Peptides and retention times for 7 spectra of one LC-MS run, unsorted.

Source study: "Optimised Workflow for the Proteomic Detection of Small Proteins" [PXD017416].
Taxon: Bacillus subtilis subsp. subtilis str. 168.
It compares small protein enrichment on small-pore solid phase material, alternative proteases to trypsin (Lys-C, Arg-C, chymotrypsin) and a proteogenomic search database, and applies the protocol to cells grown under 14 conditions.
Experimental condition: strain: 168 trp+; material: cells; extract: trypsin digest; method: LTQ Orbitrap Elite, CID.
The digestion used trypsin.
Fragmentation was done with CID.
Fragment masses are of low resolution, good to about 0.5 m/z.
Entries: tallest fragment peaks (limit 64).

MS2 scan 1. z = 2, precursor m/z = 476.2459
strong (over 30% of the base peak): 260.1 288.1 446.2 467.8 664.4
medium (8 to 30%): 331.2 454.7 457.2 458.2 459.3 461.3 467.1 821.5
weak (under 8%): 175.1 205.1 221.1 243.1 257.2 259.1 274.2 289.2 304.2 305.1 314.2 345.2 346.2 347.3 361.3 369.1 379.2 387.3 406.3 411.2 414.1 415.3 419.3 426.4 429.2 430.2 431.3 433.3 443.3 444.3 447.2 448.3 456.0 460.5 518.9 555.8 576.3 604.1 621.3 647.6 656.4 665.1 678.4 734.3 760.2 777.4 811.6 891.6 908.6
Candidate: [Delta:H(2)C(2)]-NFWFGVR 85%
Annotation: 175.1 y1 | 274.2 y2 | 331.2 y3 | 664.4 y5 | 406.3 y6^2+ | 288.1 b2 | 621.3 b4 | 777.4 b6 | 314.2 y3-17 | 461.3 y4-17 | 457.2 b3-17 | 260.1 a2 | 446.2 a3 | 467.1 p-18^2+
Eluted at 133.3 min

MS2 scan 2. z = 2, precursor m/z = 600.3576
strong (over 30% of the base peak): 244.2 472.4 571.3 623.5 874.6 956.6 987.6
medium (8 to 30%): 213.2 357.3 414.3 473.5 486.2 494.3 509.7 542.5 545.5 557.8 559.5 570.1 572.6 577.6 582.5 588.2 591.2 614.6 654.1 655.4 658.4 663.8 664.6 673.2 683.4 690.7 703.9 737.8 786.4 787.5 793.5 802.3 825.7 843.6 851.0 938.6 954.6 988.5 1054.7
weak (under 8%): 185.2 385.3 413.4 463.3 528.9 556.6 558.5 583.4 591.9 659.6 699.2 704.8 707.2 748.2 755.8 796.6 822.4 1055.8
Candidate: IVISELMGIPK 99%
Annotation: 244.2 y2 | 357.3 y3 | 414.3 y4 | 545.5 y5 | 658.4 y6 | 787.5 y7 | 874.6 y8 | 987.6 y9 | 494.3 y9^2+ | 213.2 b2 | 413.4 b4 | 542.5 b5 | 655.4 b6 | 786.4 b7 | 843.6 b8 | 956.6 b9 | 938.6 b9-18 | 185.2 a2 | 385.3 a4 | 659.6 y6 M+1 | 988.5 y9 M+1
Eluted at 109.2 min

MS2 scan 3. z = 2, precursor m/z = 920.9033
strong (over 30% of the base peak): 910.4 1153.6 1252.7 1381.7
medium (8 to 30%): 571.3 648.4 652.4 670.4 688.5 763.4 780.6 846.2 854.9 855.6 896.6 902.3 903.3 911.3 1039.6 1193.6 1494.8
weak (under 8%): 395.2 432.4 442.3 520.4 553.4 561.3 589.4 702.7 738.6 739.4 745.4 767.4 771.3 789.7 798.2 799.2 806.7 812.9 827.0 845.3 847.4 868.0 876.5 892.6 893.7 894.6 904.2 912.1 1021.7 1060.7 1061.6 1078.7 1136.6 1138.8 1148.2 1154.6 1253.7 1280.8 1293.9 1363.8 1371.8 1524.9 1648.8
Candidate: GMGTLEVNEFDSEDAAR 99%
Annotation: 648.4 y6 | 763.4 y7 | 910.4 y8 | 1039.6 y9 | 520.4 y9^2+ | 1153.6 y10 | 1252.7 y11 | 1381.7 y12 | 1494.8 y13 | 827.0 y15^2+ | 589.4 b6 | 688.5 b7 | 1078.7 b10 | 1193.6 b11 | 1280.8 b12 | 745.4 y7-18 | 1136.6 y10-17 | 1363.8 y12-18 | 442.3 b5-18 | 571.3 b6-18 | 670.4 b7-18 | 1060.7 b10-18 | 1648.8 b16-18 | 911.3 y8 M+1 | 1154.6 y10 M+1 | 1253.7 y11 M+1
Eluted at 86.1 min

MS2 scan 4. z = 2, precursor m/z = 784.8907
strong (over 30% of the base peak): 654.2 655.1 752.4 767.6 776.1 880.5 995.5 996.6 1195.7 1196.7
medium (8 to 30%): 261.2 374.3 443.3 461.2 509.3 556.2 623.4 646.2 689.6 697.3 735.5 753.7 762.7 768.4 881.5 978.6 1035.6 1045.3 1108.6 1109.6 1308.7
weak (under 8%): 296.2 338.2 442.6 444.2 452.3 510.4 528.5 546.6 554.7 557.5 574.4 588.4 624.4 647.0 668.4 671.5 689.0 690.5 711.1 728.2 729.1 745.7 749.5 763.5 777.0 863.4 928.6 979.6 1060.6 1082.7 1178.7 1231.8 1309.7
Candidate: LFLSIDQENGNYR 99%
Annotation: 338.2 y2 | 452.3 y3 | 509.3 y4 | 623.4 y5 | 752.4 y6 | 880.5 y7 | 995.5 y8 | 1108.6 y9 | 554.7 y9^2+ | 1195.7 y10 | 1308.7 y11 | 655.1 y11^2+ | 261.2 b2 | 374.3 b3 | 461.2 b4 | 574.4 b5 | 1060.6 b9 | 1231.8 b11 | 863.4 y7-17 | 978.6 y8-17 | 1178.7 y10-17 | 443.3 b4-18 | 671.5 b6-18 | 928.6 b8-18 | 776.1 p-18^2+ | 510.4 y4 M+1 | 624.4 y5 M+1 | 881.5 y7 M+1 | 979.6 y8-17 M+1 | 996.6 y8 M+1 | 1109.6 y9 M+1 | 1196.7 y10 M+1 | 1309.7 y11 M+1
Eluted at 90.5 min

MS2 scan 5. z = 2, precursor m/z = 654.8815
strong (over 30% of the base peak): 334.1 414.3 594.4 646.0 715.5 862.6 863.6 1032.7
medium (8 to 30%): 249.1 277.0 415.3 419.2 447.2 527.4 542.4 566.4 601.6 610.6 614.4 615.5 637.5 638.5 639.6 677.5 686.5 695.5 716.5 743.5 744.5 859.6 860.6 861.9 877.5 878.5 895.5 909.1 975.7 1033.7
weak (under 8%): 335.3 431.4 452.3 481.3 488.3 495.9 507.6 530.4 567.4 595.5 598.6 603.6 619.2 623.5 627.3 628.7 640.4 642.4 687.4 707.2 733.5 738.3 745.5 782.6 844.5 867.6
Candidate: LYGLFTSIPGLK 99%
Annotation: 414.3 y4 | 527.4 y5 | 614.4 y6 | 715.5 y7 | 862.6 y8 | 975.7 y9 | 1032.7 y10 | 598.6 y11^2+ | 277.0 b2 | 334.1 b3 | 447.2 b4 | 594.4 b5 | 695.5 b6 | 782.6 b7 | 895.5 b8 | 844.5 y8-18 | 677.5 b6-18 | 877.5 b8-18 | 249.1 a2 | 419.2 a4 | 566.4 a5 | 867.6 a8 | 646.0 p-18^2+ | 415.3 y4 M+1 | 595.5 b5 M+1 | 615.5 y6 M+1 | 716.5 y7 M+1 | 863.6 y8 M+1 | 878.5 b8-18 M+1 | 1033.7 y10 M+1
Eluted at 125.2 min

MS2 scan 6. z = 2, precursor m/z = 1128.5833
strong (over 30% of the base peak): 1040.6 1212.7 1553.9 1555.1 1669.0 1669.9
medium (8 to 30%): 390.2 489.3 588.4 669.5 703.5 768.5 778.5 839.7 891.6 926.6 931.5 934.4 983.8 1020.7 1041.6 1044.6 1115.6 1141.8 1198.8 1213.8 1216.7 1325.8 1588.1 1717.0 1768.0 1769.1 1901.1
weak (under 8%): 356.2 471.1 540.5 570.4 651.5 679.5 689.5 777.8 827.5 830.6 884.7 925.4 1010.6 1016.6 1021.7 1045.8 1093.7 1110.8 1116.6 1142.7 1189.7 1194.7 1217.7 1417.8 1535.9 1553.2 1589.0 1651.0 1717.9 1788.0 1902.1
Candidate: EFIVVDPMLATGGSAVEAIHSL 99%
Annotation: 356.2 y3 | 540.5 y5 | 669.5 y6 | 768.5 y7 | 839.7 y8 | 926.6 y9 | 1040.6 y11 | 1141.8 y12 | 1212.7 y13 | 1325.8 y14 | 1553.9 y16 | 777.8 y16^2+ | 1669.0 y17 | 1768.0 y18 | 884.7 y18^2+ | 934.4 y19^2+ | 390.2 b3 | 489.3 b4 | 588.4 b5 | 703.5 b6 | 931.5 b8 | 1044.6 b9 | 1115.6 b10 | 1216.7 b11 | 1417.8 b14 | 1717.0 b17 | 1788.0 b18 | 1901.1 b19 | 651.5 y6-18 | 1194.7 y13-18 | 1535.9 y16-18 | 1651.0 y17-18 | 570.4 b5-18 | 1198.8 b11-18 | 1016.6 a9 | 1041.6 y11 M+1 | 1116.6 b10 M+1 | 1142.7 y12 M+1 | 1213.8 y13 M+1 | 1217.7 b11 M+1 | 1555.1 y16 M+1 | 1669.9 y17 M+1 | 1717.9 b17 M+1 | 1769.1 y18 M+1 | 1902.1 b19 M+1
Eluted at 147.7 min

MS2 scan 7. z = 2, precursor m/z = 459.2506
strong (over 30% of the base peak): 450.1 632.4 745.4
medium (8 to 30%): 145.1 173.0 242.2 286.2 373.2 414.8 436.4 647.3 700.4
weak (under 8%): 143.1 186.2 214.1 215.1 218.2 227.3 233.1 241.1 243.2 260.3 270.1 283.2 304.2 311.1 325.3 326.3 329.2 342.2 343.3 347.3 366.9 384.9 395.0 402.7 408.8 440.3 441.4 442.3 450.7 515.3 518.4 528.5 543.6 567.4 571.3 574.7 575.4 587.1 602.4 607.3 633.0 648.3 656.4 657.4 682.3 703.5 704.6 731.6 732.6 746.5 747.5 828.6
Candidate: TAIGDIEKA 99%
Annotation: 218.2 y2 | 347.3 y3 | 575.4 y5 | 632.4 y6 | 745.4 y7 | 373.2 y7^2+ | 408.8 y8^2+ | 173.0 b2 | 286.2 b3 | 343.3 b4 | 571.3 b6 | 700.4 b7 | 828.6 b8 | 414.8 b8^2+ | 440.3 b5-18 | 682.3 b7-18 | 145.1 a2 | 450.1 p-18^2+ | 746.5 y7 M+1
Eluted at 45.9 min